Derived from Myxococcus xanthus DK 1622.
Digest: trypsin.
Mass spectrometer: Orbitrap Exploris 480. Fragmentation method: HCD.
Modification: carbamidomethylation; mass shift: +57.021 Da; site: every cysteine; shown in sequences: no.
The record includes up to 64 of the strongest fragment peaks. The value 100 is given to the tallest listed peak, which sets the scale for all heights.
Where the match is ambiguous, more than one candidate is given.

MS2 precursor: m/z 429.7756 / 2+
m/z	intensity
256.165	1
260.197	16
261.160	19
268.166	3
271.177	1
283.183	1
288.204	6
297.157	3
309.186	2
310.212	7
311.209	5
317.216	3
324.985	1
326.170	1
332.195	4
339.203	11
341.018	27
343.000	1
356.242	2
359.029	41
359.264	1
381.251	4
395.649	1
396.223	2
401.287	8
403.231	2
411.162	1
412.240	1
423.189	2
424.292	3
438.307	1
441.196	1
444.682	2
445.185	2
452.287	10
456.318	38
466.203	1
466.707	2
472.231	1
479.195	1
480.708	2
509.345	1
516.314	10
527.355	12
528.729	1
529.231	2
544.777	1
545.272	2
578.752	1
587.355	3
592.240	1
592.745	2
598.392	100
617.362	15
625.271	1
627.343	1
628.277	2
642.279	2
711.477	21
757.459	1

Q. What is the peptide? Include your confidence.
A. FLAAPVLK, probability 0.99

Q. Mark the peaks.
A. 598.392 -> y6, 456.318 -> y4, 711.477 -> y7, 261.160 -> b2, 260.197 -> y2, 527.355 -> y5, 339.203 -> int(AAPV), 310.212 -> int(PVL), 381.251 -> int(APVL), 332.195 -> b3, 268.166 -> int(APV), 356.242 -> y7++, 403.231 -> b4, 438.307 -> y4-H2O, 359.264 -> y3, 256.165 -> int(LAA)